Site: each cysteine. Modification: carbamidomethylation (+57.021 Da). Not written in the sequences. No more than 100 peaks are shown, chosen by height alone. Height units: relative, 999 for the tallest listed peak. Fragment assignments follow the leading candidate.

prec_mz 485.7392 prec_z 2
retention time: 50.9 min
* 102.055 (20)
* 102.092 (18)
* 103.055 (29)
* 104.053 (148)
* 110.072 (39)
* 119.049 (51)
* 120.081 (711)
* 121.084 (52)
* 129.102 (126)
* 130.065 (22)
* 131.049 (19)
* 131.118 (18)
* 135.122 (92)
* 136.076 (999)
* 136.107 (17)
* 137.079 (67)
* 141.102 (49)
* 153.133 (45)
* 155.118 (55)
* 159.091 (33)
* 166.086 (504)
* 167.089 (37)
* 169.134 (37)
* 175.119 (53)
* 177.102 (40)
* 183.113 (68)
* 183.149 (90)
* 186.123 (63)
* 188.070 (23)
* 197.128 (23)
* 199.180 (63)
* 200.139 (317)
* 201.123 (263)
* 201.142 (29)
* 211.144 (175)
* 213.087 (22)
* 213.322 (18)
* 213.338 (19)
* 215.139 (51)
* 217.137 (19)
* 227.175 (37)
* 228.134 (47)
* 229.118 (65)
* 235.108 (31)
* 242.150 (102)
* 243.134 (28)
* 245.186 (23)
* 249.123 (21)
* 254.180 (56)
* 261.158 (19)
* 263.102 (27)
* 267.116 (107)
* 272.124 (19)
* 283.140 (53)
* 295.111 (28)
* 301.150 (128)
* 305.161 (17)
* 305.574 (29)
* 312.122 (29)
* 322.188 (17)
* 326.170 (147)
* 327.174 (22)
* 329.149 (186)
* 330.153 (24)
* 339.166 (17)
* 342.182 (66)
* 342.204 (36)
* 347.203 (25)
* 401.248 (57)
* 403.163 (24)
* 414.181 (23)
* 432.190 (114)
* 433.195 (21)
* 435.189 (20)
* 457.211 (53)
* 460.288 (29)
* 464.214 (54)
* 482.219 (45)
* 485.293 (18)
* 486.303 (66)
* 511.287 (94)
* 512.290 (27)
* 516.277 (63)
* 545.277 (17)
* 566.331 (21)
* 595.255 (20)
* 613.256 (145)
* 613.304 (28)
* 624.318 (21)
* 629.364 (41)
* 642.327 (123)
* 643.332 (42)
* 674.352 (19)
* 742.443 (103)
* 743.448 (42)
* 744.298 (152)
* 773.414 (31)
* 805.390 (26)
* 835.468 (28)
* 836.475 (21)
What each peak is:
- immonium Y, 136.076
- immonium F, 120.081
- y1, 166.086
- y2, 329.149
- PL internal, 211.144
- immonium M, 104.053
- DPL internal, 326.170
- b3, 301.150
- b6, 642.327
- MY-CO internal, 267.116
- b5, 511.287
- PL-CO internal, 183.149
- immonium Y+i, 137.079
- PLM internal, 342.182
- b2, 186.123
- DPLM internal, 457.211
- b3-H2O, 283.140
- immonium F+i, 121.084
- b6+i, 643.332
- y1+i, 167.089
- MY internal, 295.111
- b5+i, 512.290
- b7, 805.390
- y2+i, 330.153
- DP internal, 213.087
- DPL internal+i, 327.174
- b6-H2O, 624.318
Match: GKDPLMYF
Confidence in the match: highly likely
Modified residues: none | Molecular formula: C46H67N9O12S | Calculated monoisotopic mass: 969.4630 Da | Backbone bonds with an ion: 5 of 7 | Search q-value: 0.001 | Source protein: Myomesin 2 (Myom2, Q14BI5) | Protein positions: 538-545 | Taxon: Mus musculus

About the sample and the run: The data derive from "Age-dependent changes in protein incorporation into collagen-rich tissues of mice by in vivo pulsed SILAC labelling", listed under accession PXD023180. Sample: Mus musculus. Protein cleavage by trypsin. MS/MS fragmentation: HCD.